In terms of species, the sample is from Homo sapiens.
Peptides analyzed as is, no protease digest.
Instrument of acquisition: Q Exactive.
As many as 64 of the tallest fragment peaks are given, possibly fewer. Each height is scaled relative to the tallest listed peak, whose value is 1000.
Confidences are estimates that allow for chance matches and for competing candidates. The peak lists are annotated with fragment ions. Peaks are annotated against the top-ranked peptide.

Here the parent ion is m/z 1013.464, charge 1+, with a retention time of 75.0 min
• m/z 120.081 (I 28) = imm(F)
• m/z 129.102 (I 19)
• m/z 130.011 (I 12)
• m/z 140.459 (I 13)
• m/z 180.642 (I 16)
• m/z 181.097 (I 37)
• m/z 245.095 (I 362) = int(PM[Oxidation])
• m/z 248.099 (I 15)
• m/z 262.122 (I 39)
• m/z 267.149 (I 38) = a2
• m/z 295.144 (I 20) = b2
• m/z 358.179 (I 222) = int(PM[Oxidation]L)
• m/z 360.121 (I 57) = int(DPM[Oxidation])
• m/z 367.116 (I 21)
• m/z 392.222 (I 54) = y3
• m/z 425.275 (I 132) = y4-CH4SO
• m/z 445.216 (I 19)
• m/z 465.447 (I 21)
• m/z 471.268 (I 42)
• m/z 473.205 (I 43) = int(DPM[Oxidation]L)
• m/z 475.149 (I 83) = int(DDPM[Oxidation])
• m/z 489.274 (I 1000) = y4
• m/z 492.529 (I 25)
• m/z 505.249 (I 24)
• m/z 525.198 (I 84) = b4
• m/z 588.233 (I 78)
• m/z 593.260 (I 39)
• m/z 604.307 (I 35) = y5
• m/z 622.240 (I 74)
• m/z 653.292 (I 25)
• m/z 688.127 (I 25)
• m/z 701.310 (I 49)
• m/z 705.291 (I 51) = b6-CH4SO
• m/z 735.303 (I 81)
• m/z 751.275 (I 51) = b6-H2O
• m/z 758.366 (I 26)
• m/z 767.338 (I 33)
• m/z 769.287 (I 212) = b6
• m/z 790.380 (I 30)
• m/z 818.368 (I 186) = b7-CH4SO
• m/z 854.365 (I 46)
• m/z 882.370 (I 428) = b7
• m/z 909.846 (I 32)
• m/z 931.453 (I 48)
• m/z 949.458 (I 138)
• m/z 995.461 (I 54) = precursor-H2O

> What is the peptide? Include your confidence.
- FFDDPM[Oxidation]LL - 99%

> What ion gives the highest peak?
The ion observed at m/z 489.274 is y4. It represents the last 4 residues (PMLL), charge 1+.

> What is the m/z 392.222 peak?
m/z: 392.222 | Ion: y3 | Description: the last 3 residues (MLL), charge 1+